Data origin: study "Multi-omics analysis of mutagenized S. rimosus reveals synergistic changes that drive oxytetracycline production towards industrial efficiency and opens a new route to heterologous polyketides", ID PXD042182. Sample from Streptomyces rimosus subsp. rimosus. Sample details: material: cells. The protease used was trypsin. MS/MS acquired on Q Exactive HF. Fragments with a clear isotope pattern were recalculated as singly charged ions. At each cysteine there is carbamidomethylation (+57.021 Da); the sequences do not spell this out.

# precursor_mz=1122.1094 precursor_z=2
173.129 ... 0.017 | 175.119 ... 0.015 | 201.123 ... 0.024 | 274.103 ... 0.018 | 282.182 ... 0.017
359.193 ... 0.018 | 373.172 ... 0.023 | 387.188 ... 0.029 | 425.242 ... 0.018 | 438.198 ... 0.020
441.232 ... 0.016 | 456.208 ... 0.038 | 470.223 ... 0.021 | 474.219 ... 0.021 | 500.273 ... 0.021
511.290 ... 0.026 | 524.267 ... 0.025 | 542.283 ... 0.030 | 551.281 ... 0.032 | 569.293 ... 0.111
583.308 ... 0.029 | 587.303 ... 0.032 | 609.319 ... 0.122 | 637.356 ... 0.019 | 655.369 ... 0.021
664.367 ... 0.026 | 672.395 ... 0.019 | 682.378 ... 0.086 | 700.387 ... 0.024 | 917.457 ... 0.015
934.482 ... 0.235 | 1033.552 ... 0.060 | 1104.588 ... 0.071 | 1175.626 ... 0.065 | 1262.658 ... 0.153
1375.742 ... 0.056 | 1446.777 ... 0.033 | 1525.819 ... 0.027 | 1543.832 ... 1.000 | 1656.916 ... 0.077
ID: TVGTDLLPALSAAVPLDVFGMR - 99%
Mods: none
Formula: C101H167N25O30S
Theoretical neutral mass: 2242.2031 Da
Explained intensity: 90%
Source protein: D-inositol 3-phosphate glycosyltransferase (SRIMR7_08435, A0ABY3Z0Y8)
Residues: 169-190
Stretches of unproven order: T1-V2, G3-T4, P15-D17, V18-M21
Identified fragments:
175.119 → y1+
609.319 → y5+
934.482 → y8+
1033.552 → y9+
1104.588 → y10+
1175.626 → y11+
1262.658 → y12+
1375.742 → y13+
1446.777 → y14+
1543.832 → y15+
1656.916 → y16+
201.123 → b2+
359.193 → b4+
474.219 → b5+
587.303 → b6+
700.387 → b7+
917.457 → y8-NH3+
1525.819 → y15-H2O+
456.208 → b5-H2O+
569.293 → b6-H2O+
682.378 → b7-H2O+
173.129 → a2+
672.395 → a7+
274.103 → GTD internal
282.182 → LPA internal
373.172 → VGTD internal
387.188 → GTDL internal
425.242 → VPLD internal
511.290 → PALSAA internal